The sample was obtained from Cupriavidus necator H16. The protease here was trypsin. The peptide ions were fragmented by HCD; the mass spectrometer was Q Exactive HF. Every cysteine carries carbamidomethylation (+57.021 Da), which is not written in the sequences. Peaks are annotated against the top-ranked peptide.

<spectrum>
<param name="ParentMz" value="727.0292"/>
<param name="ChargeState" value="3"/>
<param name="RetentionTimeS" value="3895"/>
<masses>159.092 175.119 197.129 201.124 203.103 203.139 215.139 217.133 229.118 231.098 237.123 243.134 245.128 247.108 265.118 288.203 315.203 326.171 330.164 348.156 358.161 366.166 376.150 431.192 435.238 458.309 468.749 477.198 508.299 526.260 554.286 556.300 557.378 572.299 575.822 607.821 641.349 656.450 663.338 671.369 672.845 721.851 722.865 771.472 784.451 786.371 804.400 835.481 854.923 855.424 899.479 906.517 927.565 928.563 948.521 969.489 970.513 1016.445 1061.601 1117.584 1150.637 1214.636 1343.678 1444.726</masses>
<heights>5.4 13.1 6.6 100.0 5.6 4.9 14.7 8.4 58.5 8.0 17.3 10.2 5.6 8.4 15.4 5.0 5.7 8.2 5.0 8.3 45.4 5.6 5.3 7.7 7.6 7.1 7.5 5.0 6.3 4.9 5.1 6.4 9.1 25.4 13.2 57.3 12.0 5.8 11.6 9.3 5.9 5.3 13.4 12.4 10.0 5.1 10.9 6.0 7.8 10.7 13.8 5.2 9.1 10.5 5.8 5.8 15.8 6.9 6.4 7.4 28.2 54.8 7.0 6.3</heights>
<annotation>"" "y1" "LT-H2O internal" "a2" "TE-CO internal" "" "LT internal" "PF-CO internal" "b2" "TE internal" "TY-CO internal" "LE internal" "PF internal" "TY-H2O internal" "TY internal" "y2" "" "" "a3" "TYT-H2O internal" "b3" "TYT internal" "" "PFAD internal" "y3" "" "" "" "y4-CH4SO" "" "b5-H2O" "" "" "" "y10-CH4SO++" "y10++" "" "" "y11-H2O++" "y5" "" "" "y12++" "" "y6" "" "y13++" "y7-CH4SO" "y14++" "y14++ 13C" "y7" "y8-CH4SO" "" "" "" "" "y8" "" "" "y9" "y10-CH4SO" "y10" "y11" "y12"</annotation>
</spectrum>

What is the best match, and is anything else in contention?
DLELTYTEPFADLVHM[Oxidation]LR, almost certain, 99%

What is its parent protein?
ABC transporter ATP-binding protein (H16_A0468, Q0KEF3), residues 258 to 275.